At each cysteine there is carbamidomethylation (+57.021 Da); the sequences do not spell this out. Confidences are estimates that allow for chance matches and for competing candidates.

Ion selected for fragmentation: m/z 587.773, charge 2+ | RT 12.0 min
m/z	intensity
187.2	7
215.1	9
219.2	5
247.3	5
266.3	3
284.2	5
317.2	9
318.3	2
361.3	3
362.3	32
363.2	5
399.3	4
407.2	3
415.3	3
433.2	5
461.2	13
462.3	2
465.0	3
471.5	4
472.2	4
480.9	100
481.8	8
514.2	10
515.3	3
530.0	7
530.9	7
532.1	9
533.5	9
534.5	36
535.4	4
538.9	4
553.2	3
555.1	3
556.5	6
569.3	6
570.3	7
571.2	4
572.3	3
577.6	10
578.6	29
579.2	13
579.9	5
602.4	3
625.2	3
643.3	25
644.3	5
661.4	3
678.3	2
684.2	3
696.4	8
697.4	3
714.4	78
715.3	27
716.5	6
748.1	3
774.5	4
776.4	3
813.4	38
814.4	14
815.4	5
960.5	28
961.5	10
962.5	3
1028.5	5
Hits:
* DVFVAEDDHK: 0.99
Calculated mass: 1173.5302 Da
Intensity explained: 69%
Bond coverage: 8 of 9
Organism: Leishmania infantum
Peak labels:
187.2	7	a2
215.1	9	b2
219.2	5	?
247.3	5	?
266.3	3	y2-H2O
284.2	5	y2
317.2	9	?
318.3	2	?
361.3	3	?
362.3	32	b3
363.2	5	b3 M+1
399.3	4	y3
407.2	3	?
415.3	3	?
433.2	5	a4
461.2	13	b4
462.3	2	b4 M+1
465.0	3	?
471.5	4	?
472.2	4	?
480.9	100	y8 2+
481.8	8	?
514.2	10	y4
515.3	3	y4 M+1
530.0	7	?
530.9	7	?
532.1	9	?
533.5	9	?
534.5	36	?
535.4	4	?
538.9	4	?
553.2	3	?
555.1	3	?
556.5	6	?
569.3	6	?
570.3	7	?
571.2	4	?
572.3	3	?
577.6	10	?
578.6	29	precursor-H2O 2+
579.2	13	?
579.9	5	?
602.4	3	?
625.2	3	y5-H2O
643.3	25	y5
644.3	5	y5 M+1
661.4	3	b6
678.3	2	?
684.2	3	?
696.4	8	y6-H2O
697.4	3	?
714.4	78	y6
715.3	27	y6 M+1
716.5	6	?
748.1	3	?
774.5	4	?
776.4	3	b7
813.4	38	y7
814.4	14	y7 M+1
815.4	5	?
960.5	28	y8
961.5	10	y8 M+1
962.5	3	?
1028.5	5	b9

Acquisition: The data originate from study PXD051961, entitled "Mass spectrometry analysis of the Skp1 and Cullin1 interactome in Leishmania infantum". Sample origin: Leishmania infantum. Conditions of this sample: material: promastigote cells; genotype: 3xmyc-mCherry::SKP1 tagged; treatment: anti-myc pull-down, bait SKP1; extract: anti-myc immunoprecipitate, on-bead tryptic digest. Protease: trypsin. The peptide ions were fragmented by CID; the mass spectrometer was LTQ Orbitrap Velos. The fragment scans are low resolution (about ±0.5 m/z).